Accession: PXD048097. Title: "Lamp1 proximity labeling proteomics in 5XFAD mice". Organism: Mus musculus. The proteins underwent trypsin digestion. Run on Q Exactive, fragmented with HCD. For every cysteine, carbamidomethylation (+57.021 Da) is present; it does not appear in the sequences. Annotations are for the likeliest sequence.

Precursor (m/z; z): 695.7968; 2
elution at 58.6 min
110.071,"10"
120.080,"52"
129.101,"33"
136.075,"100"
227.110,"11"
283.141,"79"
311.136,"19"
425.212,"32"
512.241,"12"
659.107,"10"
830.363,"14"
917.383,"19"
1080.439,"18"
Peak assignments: 227.110 y2; 425.212 y4; 512.241 y5; 830.363 y9; 917.383 y10; 1080.439 y11; 311.136 b2; 283.141 a2; 110.071 imm H; 120.080 imm F; 136.075 imm Y
Sequence: FYYSSGSSSPTHA
Confidence in the match: confident, 99%
Mods: none | Backbone bonds with an ion: 6 of 12 | Source protein: Claudin-11 (Cldn11, Q60771) | Residues: 190-202 | Neutral mass: 1389.579 Da | Termini: one end was not made by the enzyme | Stretches of unproven order: F1-Y2, S5-S8, P10-T11, H12-A13